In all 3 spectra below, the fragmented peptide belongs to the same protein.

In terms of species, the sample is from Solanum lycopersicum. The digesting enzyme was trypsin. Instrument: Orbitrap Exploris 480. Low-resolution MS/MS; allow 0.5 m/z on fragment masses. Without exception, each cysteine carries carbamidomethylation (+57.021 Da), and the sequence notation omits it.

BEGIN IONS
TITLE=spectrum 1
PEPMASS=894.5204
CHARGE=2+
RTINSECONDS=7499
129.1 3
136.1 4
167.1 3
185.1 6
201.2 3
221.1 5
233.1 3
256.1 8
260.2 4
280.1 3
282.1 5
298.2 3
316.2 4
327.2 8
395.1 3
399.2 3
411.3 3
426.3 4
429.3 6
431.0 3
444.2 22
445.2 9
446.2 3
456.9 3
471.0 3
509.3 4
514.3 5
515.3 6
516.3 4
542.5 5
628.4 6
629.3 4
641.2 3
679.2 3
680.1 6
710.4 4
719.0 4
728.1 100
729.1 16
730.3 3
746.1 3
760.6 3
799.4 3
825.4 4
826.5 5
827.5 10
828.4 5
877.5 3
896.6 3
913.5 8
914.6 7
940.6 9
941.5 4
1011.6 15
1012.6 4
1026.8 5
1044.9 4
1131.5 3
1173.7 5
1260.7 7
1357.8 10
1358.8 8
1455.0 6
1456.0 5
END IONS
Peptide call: YGLPPSFLSVVLAPSIK
Match confidence: confident
Other contenders: -
Assigned peaks: 260.2 = y2, 444.2 = y4, 515.3 = y5, 628.4 = y6, 826.5 = y8, 913.5 = y9, 1026.8 = y10, 1173.7 = y11, 1260.7 = y12, 1357.8 = y13, 1455.0 = y14, 728.1 = y14++, 221.1 = b2, 129.1 = y1-H2O, 426.3 = y4-H2O, 710.4 = y7-NH3, 316.2 = b3-H2O, 1358.8 = y13 iso1, 1456.0 = y14 iso1

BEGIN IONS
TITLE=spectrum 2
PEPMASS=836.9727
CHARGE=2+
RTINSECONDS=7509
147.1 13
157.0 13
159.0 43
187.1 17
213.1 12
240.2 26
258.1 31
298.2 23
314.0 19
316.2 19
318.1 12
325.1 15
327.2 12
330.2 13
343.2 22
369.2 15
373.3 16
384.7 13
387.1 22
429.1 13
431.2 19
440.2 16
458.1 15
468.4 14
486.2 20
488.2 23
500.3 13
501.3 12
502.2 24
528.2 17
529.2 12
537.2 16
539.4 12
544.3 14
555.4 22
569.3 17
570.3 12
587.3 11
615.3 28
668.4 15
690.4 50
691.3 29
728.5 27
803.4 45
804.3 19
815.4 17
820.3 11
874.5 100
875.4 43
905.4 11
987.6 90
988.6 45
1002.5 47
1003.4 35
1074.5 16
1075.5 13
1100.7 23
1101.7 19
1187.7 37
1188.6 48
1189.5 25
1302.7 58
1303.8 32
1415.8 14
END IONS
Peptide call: VGTLDSLLALSDDLIK
Match confidence: confident
Other contenders: -
Assigned peaks: 147.1 = y1, 373.3 = y3, 488.2 = y4, 690.4 = y6, 803.4 = y7, 874.5 = y8, 987.6 = y9, 1100.7 = y10, 1187.7 = y11, 1302.7 = y12, 1415.8 = y13, 157.0 = b2, 258.1 = b3, 486.2 = b5, 240.2 = b3-H2O, 555.4 = b6-H2O, 668.4 = b7-H2O, 343.2 = a4, 691.3 = y6 iso1, 804.3 = y7 iso1, 875.4 = y8 iso1, 988.6 = y9 iso1, 1101.7 = y10 iso1, 1303.8 = y12 iso1

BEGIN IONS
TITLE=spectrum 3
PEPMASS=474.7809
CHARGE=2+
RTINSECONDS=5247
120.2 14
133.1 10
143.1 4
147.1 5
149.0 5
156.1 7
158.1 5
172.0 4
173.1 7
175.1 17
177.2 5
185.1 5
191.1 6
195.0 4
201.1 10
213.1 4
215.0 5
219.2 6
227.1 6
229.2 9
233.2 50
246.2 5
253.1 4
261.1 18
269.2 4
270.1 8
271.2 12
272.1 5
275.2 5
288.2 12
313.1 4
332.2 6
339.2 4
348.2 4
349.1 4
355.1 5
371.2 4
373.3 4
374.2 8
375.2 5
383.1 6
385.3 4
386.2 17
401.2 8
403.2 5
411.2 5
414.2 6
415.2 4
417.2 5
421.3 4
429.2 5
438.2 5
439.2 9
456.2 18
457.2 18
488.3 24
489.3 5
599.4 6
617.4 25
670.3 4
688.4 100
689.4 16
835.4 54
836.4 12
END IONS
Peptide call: IFAESILR
Match confidence: confident
Other contenders: -
Assigned peaks: 175.1 = y1, 288.2 = y2, 401.2 = y3, 488.3 = y4, 617.4 = y5, 688.4 = y6, 835.4 = y7, 261.1 = b2, 332.2 = b3, 158.1 = y1-NH3, 271.2 = y2-NH3, 599.4 = y5-H2O, 670.3 = y6-H2O, 233.2 = a2, 120.2 = Imm-F, 489.3 = y4 iso1, 689.4 = y6 iso1, 836.4 = y7 iso1

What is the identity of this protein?
V-type proton ATPase subunit C (LOC101251661, A0A3Q7FN07).

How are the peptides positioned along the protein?
VGTLDSLLALSDDLIK (48-63), IFAESILR (303-310), YGLPPSFLSVVLAPSIK (311-327).

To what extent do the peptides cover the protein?
41 of 376 amino acid residues (11%).